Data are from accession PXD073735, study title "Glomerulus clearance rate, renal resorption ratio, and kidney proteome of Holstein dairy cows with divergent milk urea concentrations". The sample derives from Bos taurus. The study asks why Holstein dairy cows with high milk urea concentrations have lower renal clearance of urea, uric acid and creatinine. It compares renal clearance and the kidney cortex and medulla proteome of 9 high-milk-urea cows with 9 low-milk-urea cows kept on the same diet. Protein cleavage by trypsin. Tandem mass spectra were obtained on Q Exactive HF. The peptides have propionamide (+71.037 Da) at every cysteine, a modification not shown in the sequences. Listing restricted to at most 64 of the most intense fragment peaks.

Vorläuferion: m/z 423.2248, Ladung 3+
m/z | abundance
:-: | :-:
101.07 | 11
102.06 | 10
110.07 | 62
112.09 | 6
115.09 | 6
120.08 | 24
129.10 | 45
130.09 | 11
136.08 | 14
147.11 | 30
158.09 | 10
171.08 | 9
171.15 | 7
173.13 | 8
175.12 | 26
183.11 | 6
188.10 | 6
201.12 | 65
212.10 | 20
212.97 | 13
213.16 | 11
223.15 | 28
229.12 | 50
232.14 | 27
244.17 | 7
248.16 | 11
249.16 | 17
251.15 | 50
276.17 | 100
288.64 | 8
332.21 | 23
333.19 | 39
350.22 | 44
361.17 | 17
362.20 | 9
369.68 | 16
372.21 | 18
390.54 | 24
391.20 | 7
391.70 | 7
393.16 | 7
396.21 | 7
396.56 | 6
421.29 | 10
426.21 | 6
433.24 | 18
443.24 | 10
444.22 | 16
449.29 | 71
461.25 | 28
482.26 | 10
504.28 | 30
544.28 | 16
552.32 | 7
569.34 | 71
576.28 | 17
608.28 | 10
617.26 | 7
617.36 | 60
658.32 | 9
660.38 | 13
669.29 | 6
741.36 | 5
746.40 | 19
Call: HLVVPNM[Oxidation]QTGR
Match confidence: near certain, 99%
Modified residues: oxidation on M7
Monoisotopic mass: 1266.6503 Da
Protein: Proline dehydrogenase 1, mitochondrial (PRODH, Q148G5)
Position in protein: 330-340
Species: Bos taurus
Precursor neutral mass: 1266.653 Da
Residues whose order the peaks leave open: H1-L2, P5-N6
Explained peaks:
mz,ion
175.12,y1
232.14,y2
333.19,y3
461.25,y4
608.28,y5
251.15,b2
350.22,b3
449.29,b4
660.38,b6
158.09,y1-NH3
443.24,y4-H2O
444.22,y4-NH3
544.28,y5-CH4SO
332.21,b3-H2O
223.15,a2
421.29,a4
101.07,imm. Q
110.07,imm. H
112.09,imm. R-NH3